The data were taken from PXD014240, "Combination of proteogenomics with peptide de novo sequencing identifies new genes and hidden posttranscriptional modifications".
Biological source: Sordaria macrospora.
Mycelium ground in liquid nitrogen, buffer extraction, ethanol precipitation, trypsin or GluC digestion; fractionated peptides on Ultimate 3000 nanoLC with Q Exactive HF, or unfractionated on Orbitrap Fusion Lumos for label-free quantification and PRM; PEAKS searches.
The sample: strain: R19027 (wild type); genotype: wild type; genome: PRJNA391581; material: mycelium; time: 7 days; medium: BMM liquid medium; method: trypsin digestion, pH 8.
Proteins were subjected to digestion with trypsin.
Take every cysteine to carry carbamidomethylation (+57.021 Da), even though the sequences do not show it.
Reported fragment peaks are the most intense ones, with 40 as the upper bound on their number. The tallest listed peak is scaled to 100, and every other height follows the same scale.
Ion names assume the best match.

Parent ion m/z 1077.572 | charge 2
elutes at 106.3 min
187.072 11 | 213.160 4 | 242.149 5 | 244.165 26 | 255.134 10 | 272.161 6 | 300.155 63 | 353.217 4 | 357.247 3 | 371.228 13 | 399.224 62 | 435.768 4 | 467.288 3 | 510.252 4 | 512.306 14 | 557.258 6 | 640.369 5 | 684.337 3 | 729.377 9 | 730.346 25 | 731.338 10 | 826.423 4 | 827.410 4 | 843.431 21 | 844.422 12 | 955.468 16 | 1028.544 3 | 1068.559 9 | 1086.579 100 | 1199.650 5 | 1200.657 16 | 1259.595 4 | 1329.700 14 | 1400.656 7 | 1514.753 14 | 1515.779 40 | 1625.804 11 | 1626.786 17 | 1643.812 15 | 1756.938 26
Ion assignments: 187.072: b2; 213.160: int LV; 242.149: int IQ; 244.165: y2; 272.161: a3; 300.155: b3; 357.247: y3; 371.228: a4; 399.224: b4; 512.306: b5; 640.369: b6; 729.377: y7; 826.423: b8; 955.468: b9; 1068.559: b10; 1086.579: y10; 1199.650: y11; 1514.753: y14; 1625.804: y15-NH3
Match: N(deam)ALVIQGEEIPFLGEADIPK (very strong, 98%)
Modifications: deamidation on N1 | Elemental formula: C98H156N22O32 | Theoretical neutral mass: 2153.1256 Da | Explained intensity: 61% | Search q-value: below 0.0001 | Protein match: DNA damage-inducible protein 1 (SMACR_01698, A0A8S8ZYK0) | Position in protein: 309-328 | Taxon: Sordaria macrospora | Order taken from the database: N1-A2, G7-E8, P11-L13, G14-D17, P19-K20